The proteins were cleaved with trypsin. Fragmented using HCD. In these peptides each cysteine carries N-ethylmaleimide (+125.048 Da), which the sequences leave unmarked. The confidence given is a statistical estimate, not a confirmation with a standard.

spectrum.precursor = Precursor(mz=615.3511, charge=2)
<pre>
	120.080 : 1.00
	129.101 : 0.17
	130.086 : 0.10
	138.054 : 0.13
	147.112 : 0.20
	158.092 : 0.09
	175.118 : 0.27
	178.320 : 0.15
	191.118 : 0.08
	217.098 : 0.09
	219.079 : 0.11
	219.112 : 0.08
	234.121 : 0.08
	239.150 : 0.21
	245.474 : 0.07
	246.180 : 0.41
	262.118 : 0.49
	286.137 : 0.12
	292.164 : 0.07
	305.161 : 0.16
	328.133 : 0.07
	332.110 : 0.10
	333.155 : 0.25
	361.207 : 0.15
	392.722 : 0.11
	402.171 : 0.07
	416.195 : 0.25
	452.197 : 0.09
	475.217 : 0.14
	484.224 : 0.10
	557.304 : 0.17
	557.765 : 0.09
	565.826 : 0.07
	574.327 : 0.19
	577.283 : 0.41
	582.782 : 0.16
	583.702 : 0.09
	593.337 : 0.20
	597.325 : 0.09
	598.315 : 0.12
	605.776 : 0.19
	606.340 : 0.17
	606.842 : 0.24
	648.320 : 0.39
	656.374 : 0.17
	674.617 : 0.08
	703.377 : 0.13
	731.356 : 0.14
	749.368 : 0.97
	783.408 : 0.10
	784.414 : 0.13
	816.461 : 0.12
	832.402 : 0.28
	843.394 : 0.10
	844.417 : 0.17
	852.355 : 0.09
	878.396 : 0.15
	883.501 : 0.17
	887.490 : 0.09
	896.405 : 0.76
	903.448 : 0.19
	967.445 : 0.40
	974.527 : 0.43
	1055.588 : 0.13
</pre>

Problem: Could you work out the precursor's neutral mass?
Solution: M = (m/z − 1.00728) × 2 = 1228.688 Da.

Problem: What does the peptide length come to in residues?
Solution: A total of 11 residues.

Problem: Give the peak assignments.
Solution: y1 +R at 175.118 | y5 at 574.327 | y6 +E at 703.377 | y7 +L at 816.461 | y8 +A at 887.490 | y9 +S at 974.527 | y10(2+) +R at 565.826 | b6 at 656.374 | b7(2+) +Q at 392.722 | b8 +V at 883.501 | b10 +TA at 1055.588 | y1-NH3 at 158.092 | y5-NH3 at 557.304 | b2-NH3 at 239.150 | prec-H2O(2+) at 606.340 | prec-NH3(2+) at 606.842

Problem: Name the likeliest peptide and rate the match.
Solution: VRSALEQVTAR, 0.99

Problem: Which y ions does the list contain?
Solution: y1, y5, y6, y7, y8, y9 and y10.